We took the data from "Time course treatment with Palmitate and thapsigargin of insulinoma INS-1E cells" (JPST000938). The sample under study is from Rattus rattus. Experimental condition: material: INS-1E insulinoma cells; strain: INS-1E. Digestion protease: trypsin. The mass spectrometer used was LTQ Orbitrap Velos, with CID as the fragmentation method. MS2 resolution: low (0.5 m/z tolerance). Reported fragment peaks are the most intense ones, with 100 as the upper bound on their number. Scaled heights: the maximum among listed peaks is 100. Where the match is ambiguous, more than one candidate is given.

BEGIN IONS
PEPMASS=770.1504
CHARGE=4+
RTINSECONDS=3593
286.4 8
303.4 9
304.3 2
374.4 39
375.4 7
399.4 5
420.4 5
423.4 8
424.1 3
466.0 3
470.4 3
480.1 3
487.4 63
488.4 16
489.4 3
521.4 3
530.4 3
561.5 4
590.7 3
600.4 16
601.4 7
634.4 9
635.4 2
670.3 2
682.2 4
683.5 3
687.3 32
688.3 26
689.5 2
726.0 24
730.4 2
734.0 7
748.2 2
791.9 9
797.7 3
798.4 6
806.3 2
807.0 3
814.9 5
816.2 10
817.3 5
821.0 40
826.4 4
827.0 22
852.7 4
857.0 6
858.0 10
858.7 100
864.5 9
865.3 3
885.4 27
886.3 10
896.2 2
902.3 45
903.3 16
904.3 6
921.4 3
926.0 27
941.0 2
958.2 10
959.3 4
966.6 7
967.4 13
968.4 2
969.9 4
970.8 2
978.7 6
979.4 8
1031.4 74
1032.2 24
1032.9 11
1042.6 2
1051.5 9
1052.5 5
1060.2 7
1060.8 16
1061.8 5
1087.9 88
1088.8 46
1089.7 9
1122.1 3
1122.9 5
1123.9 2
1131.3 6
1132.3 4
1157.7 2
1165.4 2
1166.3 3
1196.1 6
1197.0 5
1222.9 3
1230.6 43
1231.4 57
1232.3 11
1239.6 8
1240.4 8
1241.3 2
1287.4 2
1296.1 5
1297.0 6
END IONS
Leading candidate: [+304.2054]-DTINPLYDETFRYEISESLLAQR
Match confidence: 99%
Modified residues: an iTRAQ 8-plex tag on the N-terminus
Calculated mass: 3076.5660 Da
Intensity explained: 41%
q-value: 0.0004
Precursor neutral mass: 3076.572 Da
Interpreted peaks: 1087.9 -> b15^2; 1031.4 -> b14^2; 487.4 -> y4; 1230.6 -> b18-18^2; 374.4 -> y3; 687.3 -> y6; 885.4 -> b12^2 or y8-18; 600.4 -> y5; 488.4 -> y4 13C; 1060.8 -> y17^2; 967.4 -> b13^2; 1051.5 -> y17-18^2; 634.4 -> b3; 303.4 -> y2; 1239.6 -> b18^2; 979.4 -> y16^2; 601.4 -> y5 13C; 375.4 -> y3 13C; 1196.1 -> b17^2; 857.0 -> y14^2; 1296.1 -> b19^2; 521.4 -> b2; 921.4 -> y15^2; 748.2 -> b4; 635.4 -> b3 13C; 730.4 -> b4-18